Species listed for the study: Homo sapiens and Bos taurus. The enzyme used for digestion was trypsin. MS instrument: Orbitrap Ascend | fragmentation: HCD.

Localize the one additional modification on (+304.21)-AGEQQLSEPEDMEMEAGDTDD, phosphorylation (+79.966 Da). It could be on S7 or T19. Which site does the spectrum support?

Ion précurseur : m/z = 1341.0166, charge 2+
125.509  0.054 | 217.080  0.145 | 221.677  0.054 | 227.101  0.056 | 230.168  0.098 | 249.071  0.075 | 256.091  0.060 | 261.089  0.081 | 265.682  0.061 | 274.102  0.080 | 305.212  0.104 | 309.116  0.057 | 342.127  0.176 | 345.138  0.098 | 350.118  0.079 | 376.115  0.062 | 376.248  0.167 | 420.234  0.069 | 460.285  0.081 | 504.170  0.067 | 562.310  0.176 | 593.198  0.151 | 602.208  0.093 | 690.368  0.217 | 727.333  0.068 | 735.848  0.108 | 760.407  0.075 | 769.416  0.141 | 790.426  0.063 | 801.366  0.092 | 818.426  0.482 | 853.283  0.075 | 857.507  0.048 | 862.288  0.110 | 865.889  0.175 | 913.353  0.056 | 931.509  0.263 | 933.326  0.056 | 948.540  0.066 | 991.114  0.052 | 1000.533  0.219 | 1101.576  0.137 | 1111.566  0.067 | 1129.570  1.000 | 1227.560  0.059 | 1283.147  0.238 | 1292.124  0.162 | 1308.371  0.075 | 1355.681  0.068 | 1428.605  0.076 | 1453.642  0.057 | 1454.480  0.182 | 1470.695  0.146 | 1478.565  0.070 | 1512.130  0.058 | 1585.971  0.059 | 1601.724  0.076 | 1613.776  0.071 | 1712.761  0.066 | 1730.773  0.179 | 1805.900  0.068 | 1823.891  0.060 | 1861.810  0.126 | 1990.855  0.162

The assignment to S7 agrees with y3+ at 350.118, y6+ at 593.198 and y13+ at 1454.480, while the assignment to T19 does not. Position of the modification: S7. Written out: (+304.21)-AGEQQLS(+79.97)EPEDMEMEAGDTDD.

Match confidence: secure, 99%
Explained peaks:
- int. DT, 217.080
- int. EP, 227.101
- y2+, 249.071
- int. GDT-H2O, 256.091
- int. ME, 261.089
- int. GDT, 274.102
- whole tag, 305.212
- int. PED, 342.127
- int. AGDT, 345.138
- y3+, 350.118
- int. EDM, 376.115
- b1+, 376.248
- b3+, 562.310
- y6+, 593.198
- int. PEDME, 602.208
- b4+, 690.368
- a5+, 790.426
- b5+, 818.426
- y8+, 853.283
- b6+, 931.509
- b7-H3PO4+, 1000.533
- b8-H3PO4+, 1129.570
- b10+, 1453.642
- y13+, 1454.480
- b11-H3PO4+, 1470.695
- b12-H3PO4+, 1601.724
- b13-H3PO4+, 1730.773
- b14-H3PO4+, 1861.810
- b15-H3PO4+, 1990.855